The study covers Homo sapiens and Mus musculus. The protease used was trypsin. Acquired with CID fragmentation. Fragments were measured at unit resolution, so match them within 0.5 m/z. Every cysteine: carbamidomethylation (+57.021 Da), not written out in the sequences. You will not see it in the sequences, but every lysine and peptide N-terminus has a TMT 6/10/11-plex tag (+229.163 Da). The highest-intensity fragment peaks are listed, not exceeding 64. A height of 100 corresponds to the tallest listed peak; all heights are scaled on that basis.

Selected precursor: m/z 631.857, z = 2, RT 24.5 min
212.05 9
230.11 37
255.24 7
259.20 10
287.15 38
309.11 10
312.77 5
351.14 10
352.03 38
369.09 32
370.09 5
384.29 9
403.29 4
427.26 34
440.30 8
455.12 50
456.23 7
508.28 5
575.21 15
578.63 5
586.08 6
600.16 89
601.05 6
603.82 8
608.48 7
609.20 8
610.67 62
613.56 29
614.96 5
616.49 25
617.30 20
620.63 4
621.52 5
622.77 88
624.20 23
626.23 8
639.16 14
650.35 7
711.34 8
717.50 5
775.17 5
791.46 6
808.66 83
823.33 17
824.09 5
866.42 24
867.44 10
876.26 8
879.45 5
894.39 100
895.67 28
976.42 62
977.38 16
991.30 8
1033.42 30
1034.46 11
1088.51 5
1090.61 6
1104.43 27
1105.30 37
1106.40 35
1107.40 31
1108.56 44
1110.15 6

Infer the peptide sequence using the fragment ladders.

The precursor, m/z 631.857 with charge state 2+, has neutral mass 1261.699 Da.

Reading the y ions from the C-terminus, with water plus a proton (19.018) as the start:
y? 369.09: +350.07 = an open gap
y? 624.20: +255.11 = a gap consistent with R + V
y? 711.34: +87.14 = S
y? 879.45: +168.11 = a gap consistent with A + P
y? 976.42: +96.97 = P
What remains between the final y ion and the whole peptide (MH+)? 286.29 = G with the terminal +229.16

b-ion series, N-terminus onward, starting at 1.007 (a proton):
b1 287.15: +286.14 = G with the terminal +229.16
b2 384.29: +97.14 = P
b3 455.12: +70.83 = A
b5 639.16: +184.04 = a gap consistent with A + L/I, or P + S
b7 823.33: +184.17 = a gap consistent with A + L/I, or P + S
b8 894.39: +71.06 = A
b9 991.30: +96.91 = P
b10 1088.51: +97.21 = P
Remaining mass between the last b ion and MH+ - H2O: 156.19 = R

The complement of y 711.34 lies 97.25 from b 455.12: P

Partial sequence: GPAPS[184.17 Da]APPR.

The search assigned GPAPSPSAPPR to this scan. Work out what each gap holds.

Gap 184.17 -> PS (184.085)
Its calculated mass is 1261.698 Da, and the precursor gives 1261.699.

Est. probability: 0.99
Fragment ions: 259.20 a1, 287.15 b1, 312.77 y6^2, 351.14 y3-18, 369.09 y3, 370.09 y3 iso1, 384.29 b2, 427.26 a3, 440.30 y4 or y9^2, 455.12 b3, 456.23 b3 iso1, 622.77 p-18^2, 624.20 y6, 639.16 b5, 711.34 y7, 823.33 b7, 866.42 a8, 879.45 y9, 894.39 b8, 976.42 y10, 977.38 y10 iso1, 991.30 b9, 1088.51 b10